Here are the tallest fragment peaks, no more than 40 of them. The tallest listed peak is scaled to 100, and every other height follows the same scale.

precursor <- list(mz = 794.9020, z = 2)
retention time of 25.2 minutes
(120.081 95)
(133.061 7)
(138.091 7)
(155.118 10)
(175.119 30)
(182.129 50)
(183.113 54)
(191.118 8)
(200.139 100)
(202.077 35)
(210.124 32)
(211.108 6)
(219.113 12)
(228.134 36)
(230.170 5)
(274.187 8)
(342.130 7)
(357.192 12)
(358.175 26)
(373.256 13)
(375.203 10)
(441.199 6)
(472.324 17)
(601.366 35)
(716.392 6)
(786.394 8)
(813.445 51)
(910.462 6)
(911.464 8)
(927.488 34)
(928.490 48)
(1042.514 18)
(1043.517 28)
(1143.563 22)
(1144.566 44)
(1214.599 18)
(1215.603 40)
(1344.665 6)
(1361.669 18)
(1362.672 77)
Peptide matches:
#1 QVFATDNPDEVVVR | 99%
Modified residues: none; Monoisotopic mass: 1587.7893 Da; Error: +0.1 ppm; Backbone bonds with an ion: 12 of 13; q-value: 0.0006; Protein: Phosphoribosylaminoimidazole-succinocarboxamide synthase (purC, A0A5R9PVF7); Measured neutral mass: 1587.789 Da
Ion assignments: 175.119 -> y1, 274.187 -> y2, 373.256 -> y3, 472.324 -> y4, 601.366 -> y5, 716.392 -> y6, 813.445 -> y7, 927.488 -> y8, 1042.514 -> y9, 1143.563 -> y10, 1214.599 -> y11, 1361.669 -> y12, 228.134 -> b2, 375.203 -> b3, 910.462 -> y8-NH3, 210.124 -> b2-H2O, 211.108 -> b2-NH3, 357.192 -> b3-H2O, 358.175 -> b3-NH3, 200.139 -> a2, 786.394 -> precursor-NH3++, 191.118 -> int FA-CO, 219.113 -> int FA, 342.130 -> int PDE, 441.199 -> int PDEV, 120.081 -> F immonium

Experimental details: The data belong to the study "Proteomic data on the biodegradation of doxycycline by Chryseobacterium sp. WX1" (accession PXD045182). Origin (species): Chryseobacterium sp. P567. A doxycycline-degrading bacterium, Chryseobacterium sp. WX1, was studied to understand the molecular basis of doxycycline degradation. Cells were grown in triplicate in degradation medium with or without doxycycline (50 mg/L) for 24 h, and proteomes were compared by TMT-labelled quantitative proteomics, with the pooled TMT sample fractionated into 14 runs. Experimental condition: strain: WX1; material: cells; time: 24 h; medium: doxycycline degradation medium. Digestion protease: trypsin. These are HCD spectra acquired on Orbitrap Exploris 480.